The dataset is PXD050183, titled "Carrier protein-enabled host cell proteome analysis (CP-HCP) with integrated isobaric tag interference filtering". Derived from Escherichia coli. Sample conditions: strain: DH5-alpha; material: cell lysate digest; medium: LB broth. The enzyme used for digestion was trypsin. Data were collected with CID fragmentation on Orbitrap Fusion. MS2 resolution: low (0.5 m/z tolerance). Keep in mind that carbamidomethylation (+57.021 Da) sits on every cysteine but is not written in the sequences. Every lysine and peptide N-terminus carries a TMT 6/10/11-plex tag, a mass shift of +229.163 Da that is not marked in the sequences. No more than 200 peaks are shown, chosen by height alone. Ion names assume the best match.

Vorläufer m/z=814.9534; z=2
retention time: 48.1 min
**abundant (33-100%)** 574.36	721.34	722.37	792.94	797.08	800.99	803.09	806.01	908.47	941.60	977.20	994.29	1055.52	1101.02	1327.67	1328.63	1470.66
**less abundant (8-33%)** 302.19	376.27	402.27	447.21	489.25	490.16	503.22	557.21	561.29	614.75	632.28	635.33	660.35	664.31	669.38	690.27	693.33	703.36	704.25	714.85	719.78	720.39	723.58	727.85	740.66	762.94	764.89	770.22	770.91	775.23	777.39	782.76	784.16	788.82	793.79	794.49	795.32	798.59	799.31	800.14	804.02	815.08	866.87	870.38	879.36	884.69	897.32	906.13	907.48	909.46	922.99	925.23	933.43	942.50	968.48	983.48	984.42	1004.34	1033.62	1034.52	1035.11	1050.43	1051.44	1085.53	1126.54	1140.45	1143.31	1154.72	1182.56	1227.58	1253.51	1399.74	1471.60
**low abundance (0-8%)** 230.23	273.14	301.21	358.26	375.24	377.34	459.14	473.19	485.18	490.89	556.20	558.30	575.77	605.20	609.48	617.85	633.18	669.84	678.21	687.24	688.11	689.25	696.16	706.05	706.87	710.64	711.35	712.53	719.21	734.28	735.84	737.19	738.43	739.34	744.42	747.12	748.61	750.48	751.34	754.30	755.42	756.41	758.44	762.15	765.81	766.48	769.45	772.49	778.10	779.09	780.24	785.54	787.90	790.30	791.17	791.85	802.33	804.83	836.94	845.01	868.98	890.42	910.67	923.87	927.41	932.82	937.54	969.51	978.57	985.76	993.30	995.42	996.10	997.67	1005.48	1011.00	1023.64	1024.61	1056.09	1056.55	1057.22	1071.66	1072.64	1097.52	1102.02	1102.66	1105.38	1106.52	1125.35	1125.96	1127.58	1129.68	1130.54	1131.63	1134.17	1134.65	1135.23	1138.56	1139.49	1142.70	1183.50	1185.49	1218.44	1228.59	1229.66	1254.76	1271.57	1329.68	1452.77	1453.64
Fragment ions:
y1 376.27
y2 447.21
y4 635.33
y5 722.37
y6 908.47
y7 1055.52
y8 1126.54
y9 1227.58
y10 1328.63
b1 301.21
b2 402.27
b3 503.22
b4 574.36
b5 721.34
b6 907.48
b9 1182.56
b10 1253.51
y1-H2O 358.26
y3-NH3 561.29
b3-H2O 485.18
b4-H2O 556.20
b5-H2O 703.36
a1 273.14
a5 693.33
precursor-H2O 2+ 806.01
y1 isotope 377.34
y6 isotope 909.46
y8 isotope 1127.58
b9 isotope 1183.50
y9 isotope 1228.59
y10 isotope 1329.68
Proposed peptide: ATTAFWSGMAK
Match confidence: 0.99
Mods: only the fixed ones | Formula: C69[13C]8H119N15[15N]2O19S | Intensity explained: 28% | Cleavages seen: 9 of 10 | Order taken from the database: G8-M9